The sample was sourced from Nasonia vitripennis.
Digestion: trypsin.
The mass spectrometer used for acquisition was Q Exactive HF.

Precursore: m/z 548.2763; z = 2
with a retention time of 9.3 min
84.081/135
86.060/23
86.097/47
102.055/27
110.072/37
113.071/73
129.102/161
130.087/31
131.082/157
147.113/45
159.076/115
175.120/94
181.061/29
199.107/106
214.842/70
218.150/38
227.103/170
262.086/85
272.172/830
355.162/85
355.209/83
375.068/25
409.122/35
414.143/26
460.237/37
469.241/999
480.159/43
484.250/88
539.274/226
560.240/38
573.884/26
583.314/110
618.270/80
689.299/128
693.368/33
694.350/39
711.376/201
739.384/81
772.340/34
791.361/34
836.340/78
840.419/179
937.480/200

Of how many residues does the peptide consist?
Its length is 10 residues.

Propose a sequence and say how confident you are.
1. GTPEQVEHAK (confident, 99%)

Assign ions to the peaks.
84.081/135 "imm K-NH3"
86.060/23 "none"
86.097/47 "none"
102.055/27 "imm E"
110.072/37 "imm H"
113.071/73 "none"
129.102/161 "y1-H2O"
130.087/31 "y1-NH3"
131.082/157 "a2"
147.113/45 "y1"
159.076/115 "b2"
175.120/94 "none"
181.061/29 "none"
199.107/106 "int. TP"
214.842/70 "none"
218.150/38 "y2"
227.103/170 "int. PE"
262.086/85 "none"
272.172/830 "none"
355.162/85 "int. PEQ"
355.209/83 "y3"
375.068/25 "none"
409.122/35 "none"
414.143/26 "none"
460.237/37 "y8-H2O²⁺"
469.241/999 "y8²⁺"
480.159/43 "none"
484.250/88 "y4"
539.274/226 "parent-H2O²⁺"
560.240/38 "none"
573.884/26 "none"
583.314/110 "y5"
618.270/80 "none"
689.299/128 "none"
693.368/33 "y6-H2O"
694.350/39 "y6-NH3"
711.376/201 "y6"
739.384/81 "none"
772.340/34 "none"
791.361/34 "none"
836.340/78 "none"
840.419/179 "y7"
937.480/200 "y8"
Probable second peptide in the scan: NM[Oxidation]M[Oxidation]AAC[Carbamidomethyl]DPR (2+), giving y1 at 175.12 | b2 at 262.09 | y2 at 272.17 | b3 at 409.12 | b4 at 480.16 | y6 at 689.30 | y7 at 836.34